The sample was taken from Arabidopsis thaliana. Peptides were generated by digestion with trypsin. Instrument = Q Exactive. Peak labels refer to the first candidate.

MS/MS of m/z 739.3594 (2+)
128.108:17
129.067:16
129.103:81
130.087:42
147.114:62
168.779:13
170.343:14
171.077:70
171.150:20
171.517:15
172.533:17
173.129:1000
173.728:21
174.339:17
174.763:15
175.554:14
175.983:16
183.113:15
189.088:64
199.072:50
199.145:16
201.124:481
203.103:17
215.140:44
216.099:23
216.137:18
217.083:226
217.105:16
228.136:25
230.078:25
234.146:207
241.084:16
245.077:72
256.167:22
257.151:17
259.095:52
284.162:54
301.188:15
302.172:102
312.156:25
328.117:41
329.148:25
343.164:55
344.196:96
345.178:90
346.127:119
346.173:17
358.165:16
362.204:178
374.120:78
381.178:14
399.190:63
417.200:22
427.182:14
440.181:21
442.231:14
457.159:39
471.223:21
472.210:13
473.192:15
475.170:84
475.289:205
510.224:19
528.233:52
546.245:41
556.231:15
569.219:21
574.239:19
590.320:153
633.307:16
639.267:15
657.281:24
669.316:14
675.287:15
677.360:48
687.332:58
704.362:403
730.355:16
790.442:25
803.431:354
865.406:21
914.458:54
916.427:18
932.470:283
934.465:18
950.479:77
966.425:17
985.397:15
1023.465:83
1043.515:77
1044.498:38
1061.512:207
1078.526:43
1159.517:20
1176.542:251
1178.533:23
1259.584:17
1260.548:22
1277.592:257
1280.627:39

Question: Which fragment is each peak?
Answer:
ion	m/z
y1 +K	147.114
y2 +S	234.146
y3 +Q	362.204
y4 +L	475.289
y5 +D	590.320
y6 +N	704.362
y7 +V	803.431
y8 +E	932.470
y9 +E	1061.512
y10 +D	1176.542
y11 +T	1277.592
b2 +SL	201.124
b3 +T	302.172
b4 +D	417.200
b5 +E	546.245
b6 +E	675.287
y1-18	129.103
y1-17	130.087
y2-18	216.137
y3-18	344.196
y3-17	345.178
y6-17	687.332
y8-18	914.458
y9-18	1043.515
y9-17	1044.498
y10-17	1159.517
y11-18	1259.584
b2-18	183.113
b3-18	284.162
b4-18	399.190
b5-18	528.233
b6-18	657.281
a2	173.129
p-18^2	730.355
int(TD-28)	189.088
int(TD-18)	199.072
int(LT)	215.140
int(QS)	216.099
int(TD)	217.083
int(ND)	230.078
int(EE-18)	241.084
int(DE)	245.077
int(EE)	259.095
int(TDE-18)	328.117
int(VND)	329.148
int(EVN)	343.164
int(TDE)	346.127
int(EEV)	358.165
int(DEE)	374.120
int(VNDL)	442.231
int(NDLQ)	471.223
int(DEEV)	473.192
int(TDEE)	475.170

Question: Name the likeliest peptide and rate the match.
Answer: SLTDEEVNDLQSK
How sure: near certain

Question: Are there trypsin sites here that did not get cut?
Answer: None present.

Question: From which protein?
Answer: Phenylalanine--tRNA ligase, chloroplastic/mitochondrial (At3g58140, Q94K73), residues 403 to 415 (other genes whose proteins hold it: 1).

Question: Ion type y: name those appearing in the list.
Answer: y1, y2, y3, y4, y5, y6, y7, y8, y9, y10 and y11.

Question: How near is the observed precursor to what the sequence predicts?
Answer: The mass error is +6.7 ppm, as the calculated m/z is 739.3545.